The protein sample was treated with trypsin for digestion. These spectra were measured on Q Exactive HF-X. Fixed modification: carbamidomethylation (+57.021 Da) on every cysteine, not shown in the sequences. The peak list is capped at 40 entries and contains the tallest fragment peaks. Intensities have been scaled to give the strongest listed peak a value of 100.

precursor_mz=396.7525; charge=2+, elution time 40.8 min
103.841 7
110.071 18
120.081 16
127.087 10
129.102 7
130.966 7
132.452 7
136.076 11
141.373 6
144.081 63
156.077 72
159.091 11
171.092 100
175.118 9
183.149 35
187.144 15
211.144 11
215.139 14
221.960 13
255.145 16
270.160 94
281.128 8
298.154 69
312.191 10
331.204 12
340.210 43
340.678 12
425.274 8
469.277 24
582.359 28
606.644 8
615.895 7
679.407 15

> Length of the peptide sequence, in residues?
It contains 7 residues.

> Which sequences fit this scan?
IPLTLVH
Certainty: 99%

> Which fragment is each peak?
110.07 is imm. H, 156.08 is y1, 183.15 is a2, 211.14 is b2, 255.15 is y2, 312.19 is int PLT, 331.20 is y6-H2O++, 340.21 is y6++, 425.27 is b4, 469.28 is y4, 582.36 is y5, 679.41 is y6

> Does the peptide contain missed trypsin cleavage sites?
No, none.